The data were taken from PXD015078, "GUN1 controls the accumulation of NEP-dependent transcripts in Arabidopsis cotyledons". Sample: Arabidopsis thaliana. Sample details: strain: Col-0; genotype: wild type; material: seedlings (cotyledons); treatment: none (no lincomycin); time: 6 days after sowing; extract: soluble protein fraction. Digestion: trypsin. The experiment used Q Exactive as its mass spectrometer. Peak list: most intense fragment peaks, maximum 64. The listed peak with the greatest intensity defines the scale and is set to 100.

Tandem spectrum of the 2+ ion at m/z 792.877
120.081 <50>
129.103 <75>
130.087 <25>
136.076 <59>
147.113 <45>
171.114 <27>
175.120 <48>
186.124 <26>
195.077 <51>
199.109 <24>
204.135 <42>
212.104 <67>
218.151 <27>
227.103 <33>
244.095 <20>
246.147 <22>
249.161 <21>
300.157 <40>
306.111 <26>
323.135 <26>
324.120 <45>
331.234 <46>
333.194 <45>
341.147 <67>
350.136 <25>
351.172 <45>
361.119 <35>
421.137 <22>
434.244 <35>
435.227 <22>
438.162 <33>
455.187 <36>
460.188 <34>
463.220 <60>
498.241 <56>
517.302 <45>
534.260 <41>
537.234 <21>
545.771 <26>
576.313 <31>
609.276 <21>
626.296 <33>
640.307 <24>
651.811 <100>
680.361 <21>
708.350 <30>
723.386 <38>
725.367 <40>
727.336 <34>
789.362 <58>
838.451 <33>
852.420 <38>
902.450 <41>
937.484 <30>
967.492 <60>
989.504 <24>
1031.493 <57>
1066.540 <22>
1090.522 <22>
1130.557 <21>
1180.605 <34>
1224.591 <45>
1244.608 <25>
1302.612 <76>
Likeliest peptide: NPENVELYQFM[Oxidation]GK (0.99)
Mods: oxidation on M11 | Formula: C70H105N17O23S | Monoisotopic mass: 1583.7290 Da | Matched intensity: 53% | Bond coverage: 11 of 12 | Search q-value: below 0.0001 | Observed mass: 1583.739 Da
Ions assigned: y1+ = 147.113, y2+ = 204.135, y3+ = 351.172, y4+ = 498.241, y5+ = 626.296, y6+ = 789.362, y7+ = 902.450, y8+ = 1031.493, y9+ = 1130.557, y10+ = 1244.608, b2+ = 212.104, b3+ = 341.147, b4+ = 455.187, y1-H2O+ = 129.103, y1-NH3+ = 130.087, y2-H2O+ = 186.124, y4-CH4SO+ = 434.244, y5-NH3+ = 609.276, y6-CH4SO+ = 725.367, y7-CH4SO+ = 838.451, y8-CH4SO+ = 967.492, y10-CH4SO+ = 1180.605, y12-NH3++ = 727.336, b2-NH3+ = 195.077, b3-H2O+ = 323.135, b3-NH3+ = 324.120, b4-NH3+ = 438.162, b5-NH3+ = 537.234, int(ELYQ) = 534.260, F immonium = 120.081, Y immonium = 136.076